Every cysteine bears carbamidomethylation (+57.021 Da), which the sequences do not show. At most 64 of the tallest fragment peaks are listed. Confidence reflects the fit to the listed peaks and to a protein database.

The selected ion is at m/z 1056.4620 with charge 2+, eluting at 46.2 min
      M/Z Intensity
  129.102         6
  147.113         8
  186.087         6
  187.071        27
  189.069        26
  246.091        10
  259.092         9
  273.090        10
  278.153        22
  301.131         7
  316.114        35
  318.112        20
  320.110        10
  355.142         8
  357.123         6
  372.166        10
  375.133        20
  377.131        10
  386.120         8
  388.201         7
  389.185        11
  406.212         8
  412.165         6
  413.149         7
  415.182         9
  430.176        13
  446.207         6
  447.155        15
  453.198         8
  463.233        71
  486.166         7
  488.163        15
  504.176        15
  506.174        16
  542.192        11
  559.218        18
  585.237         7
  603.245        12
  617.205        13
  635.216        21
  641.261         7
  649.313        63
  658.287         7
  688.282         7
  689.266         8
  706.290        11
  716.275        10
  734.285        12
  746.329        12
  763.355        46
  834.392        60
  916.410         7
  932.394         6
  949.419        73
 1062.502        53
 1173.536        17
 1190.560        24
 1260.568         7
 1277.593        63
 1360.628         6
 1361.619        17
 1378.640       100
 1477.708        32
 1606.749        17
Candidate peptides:
#1 MGMGEEVTSQIDANWGQMK, probability 99%
Modifications: none | Formula: C87H138N24O31S3 | Theoretical neutral mass: 2110.9122 Da | Intensity explained: 86% | Cleavages seen: 17 of 18 | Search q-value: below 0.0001 | Order not fixed by the main ion series: M1-G2
Fragment annotation: 1378.64 y12 | 949.42 y8 | 463.23 y4 | 649.31 y5 | 1277.59 y11 | 834.39 y7 | 1062.50 y9 | 763.36 y6 | 316.11 internal GEE | 1477.71 y13 | 187.07 internal GE | 189.07 b2 | 1190.56 y10 | 278.15 y2 | 635.22 b6 | 318.11 internal MGE | 375.13 internal GMGE | 1606.75 y14 | 1173.54 y10-NH3 | 1361.62 y12-NH3 | 506.17 b5 | 488.16 b5-H2O | 447.16 internal MGEE | 617.21 b6-H2O | 734.29 b7 | 746.33 y6-NH3 | 389.19 y3-NH3 | 706.29 a7 | 320.11 b3 | 716.28 b7-H2O | 246.09 internal GMG | 372.17 internal ANW | 377.13 b4 | 415.18 internal GEEV | 259.09 internal EE | 147.11 y1 | 406.21 y3 | 1260.57 y11-NH3 | 388.20 y3-H2O | 301.13 internal NW | 129.10 y1-H2O | 932.39 y8-NH3 | 1360.63 y12-H2O | 186.09 internal AN | 446.21 y4-NH3

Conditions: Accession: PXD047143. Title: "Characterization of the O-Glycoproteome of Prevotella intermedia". The sample was obtained from Prevotella intermedia ATCC 25611 = DSM 20706. Digestion enzyme: trypsin. Source instrument: Orbitrap Fusion Lumos.